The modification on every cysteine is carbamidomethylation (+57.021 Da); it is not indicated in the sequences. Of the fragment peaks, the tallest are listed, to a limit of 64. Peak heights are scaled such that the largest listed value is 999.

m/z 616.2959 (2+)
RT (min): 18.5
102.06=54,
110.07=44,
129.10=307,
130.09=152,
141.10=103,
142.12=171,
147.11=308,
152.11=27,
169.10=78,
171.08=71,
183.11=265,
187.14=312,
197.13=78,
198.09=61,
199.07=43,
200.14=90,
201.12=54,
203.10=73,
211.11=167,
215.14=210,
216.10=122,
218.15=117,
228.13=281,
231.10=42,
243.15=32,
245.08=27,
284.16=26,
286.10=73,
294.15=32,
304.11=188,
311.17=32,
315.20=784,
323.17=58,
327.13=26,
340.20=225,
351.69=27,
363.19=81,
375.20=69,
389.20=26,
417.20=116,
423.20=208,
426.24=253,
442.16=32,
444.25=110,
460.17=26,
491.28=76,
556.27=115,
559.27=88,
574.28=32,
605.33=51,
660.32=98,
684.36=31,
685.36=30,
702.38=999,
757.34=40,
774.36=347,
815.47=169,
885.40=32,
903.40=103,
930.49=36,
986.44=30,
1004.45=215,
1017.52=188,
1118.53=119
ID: LNTENTDEPAK, 0.99
Modified residues: none; Molecular formula: C50H82N14O22; Calculated monoisotopic mass: 1230.5728 Da; Matched intensity: 43%; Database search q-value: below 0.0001; Neutral mass: 1230.577 Da; Order not fixed by the main ion series: L1-N2
What each peak is:
147.11 → y1
218.15 → y2
315.20 → y3
444.25 → y4
559.27 → y5
660.32 → y6
774.36 → y7
903.40 → y8
1004.45 → y9
228.13 → b2
129.10 → y1-H2O
130.09 → y1-NH3
201.12 → y2-NH3
426.24 → y4-H2O
757.34 → y7-NH3
885.40 → y8-H2O
986.44 → y9-H2O
211.11 → b2-NH3
311.17 → b3-H2O
200.14 → a2
460.17 → int(ENTD)
102.06 → immonium E
Likely co-fragmented peptide: ITSDIPNKSEK/2 at m/z 616.33, with b2 215.14, y3 363.19, b4 417.20, y4 491.28, y5 605.33, y6 702.38, y7 815.47, y8 930.49, y9 1017.52

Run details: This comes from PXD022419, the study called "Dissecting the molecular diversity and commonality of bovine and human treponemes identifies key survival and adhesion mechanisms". The proteins had been digested by trypsin. Measured on Q Exactive.